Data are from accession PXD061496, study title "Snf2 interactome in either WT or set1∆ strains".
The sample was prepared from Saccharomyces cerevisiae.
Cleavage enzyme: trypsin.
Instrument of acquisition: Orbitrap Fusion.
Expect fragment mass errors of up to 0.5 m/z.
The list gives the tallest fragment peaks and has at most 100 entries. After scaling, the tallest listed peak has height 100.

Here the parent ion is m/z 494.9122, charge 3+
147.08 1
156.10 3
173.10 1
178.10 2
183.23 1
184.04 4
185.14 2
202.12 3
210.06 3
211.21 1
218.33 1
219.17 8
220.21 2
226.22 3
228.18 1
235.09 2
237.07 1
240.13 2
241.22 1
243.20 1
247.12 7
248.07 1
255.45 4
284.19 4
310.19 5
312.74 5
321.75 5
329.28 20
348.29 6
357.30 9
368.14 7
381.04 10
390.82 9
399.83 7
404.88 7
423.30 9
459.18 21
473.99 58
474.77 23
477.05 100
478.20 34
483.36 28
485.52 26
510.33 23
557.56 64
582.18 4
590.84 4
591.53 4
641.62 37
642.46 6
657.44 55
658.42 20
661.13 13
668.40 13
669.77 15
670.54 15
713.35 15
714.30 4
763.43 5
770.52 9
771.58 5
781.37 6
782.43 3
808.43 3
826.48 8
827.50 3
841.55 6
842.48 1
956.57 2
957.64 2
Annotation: 310.19 y2, 423.30 y3, 510.33 y4, 657.44 y5, 329.28 y5^2, 770.52 y6, 841.55 y7, 956.57 y8, 590.84 y10^2, 641.62 y11^2, 669.77 y12^2, 202.12 b2, 321.75 b6^2, 713.35 b7, 357.30 b7^2, 826.48 b8, 661.13 y12-18^2, 184.04 b2-18, 808.43 b8-18, 658.42 y5 iso1, 714.30 b7 iso1, 771.58 y6 iso1, 827.50 b8 iso1, 842.48 y7 iso1, 957.64 y8 iso1
Call: (cam)-SGTSHDAIFSIYK (likely)
Neutral mass: 1481.715 Da